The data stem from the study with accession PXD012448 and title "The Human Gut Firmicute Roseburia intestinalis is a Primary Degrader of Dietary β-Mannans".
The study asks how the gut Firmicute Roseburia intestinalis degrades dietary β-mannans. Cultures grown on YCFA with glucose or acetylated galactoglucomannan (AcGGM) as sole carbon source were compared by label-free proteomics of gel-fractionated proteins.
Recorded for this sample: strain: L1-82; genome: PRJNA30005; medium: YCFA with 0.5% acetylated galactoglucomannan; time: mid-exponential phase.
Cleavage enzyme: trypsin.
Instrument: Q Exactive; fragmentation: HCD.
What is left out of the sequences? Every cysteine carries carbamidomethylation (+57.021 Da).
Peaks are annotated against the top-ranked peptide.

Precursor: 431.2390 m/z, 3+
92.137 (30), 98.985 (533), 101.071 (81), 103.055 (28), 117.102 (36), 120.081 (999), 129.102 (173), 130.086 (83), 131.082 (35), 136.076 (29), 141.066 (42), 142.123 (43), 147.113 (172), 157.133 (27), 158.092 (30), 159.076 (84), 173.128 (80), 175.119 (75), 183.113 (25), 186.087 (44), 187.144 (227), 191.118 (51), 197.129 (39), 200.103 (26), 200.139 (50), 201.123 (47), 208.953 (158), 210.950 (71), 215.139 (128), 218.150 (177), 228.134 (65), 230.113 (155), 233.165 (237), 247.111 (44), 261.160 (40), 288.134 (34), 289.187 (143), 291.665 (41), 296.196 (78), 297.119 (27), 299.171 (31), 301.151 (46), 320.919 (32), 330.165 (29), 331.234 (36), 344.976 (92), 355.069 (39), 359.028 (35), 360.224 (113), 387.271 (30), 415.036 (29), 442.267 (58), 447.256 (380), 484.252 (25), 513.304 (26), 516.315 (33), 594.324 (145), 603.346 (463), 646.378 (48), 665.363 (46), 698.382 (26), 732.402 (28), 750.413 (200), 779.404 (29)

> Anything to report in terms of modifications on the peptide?
No, none to report.

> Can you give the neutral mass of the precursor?
1290.695 Da [(m/z − 1.00728) × 3].

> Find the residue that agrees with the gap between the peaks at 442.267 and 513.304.
A difference of 71.037 is observed; it matches alanine (A), residue mass 71.037.

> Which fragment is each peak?
m/z 101.071: Imm-Q
m/z 120.081: Imm-F
m/z 129.102: y1-H2O+
m/z 130.086: y1-NH3+
m/z 131.082: int. SA-CO
m/z 141.066: int. SA-H2O
m/z 147.113: y1+
m/z 158.092: int. AN-CO
m/z 159.076: int. SA
m/z 186.087: int. AN
m/z 187.144: a2+
m/z 197.129: b2-H2O+
m/z 200.103: int. QA
m/z 200.139: y2-H2O+
m/z 201.123: y2-NH3+
m/z 215.139: b2+
m/z 218.150: y2+
m/z 228.134: int. VQ
m/z 230.113: int. SAA
m/z 289.187: y3+
m/z 296.196: b3-H2O+
m/z 299.171: int. VQA
m/z 301.151: int. SAAA
m/z 360.224: y4+
m/z 442.267: b4+
m/z 447.256: y5+
m/z 513.304: b5+
m/z 594.324: y6+
m/z 665.363: y7+
m/z 698.382: b7+
m/z 779.404: y8+

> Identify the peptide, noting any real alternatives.
LTVQANAFSAAAK
Match confidence: almost certain
Alternatives: none

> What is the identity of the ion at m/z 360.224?
The ion at m/z 360.224 is y4+, corresponding to the last 4 residues (AAAK), charge 1+.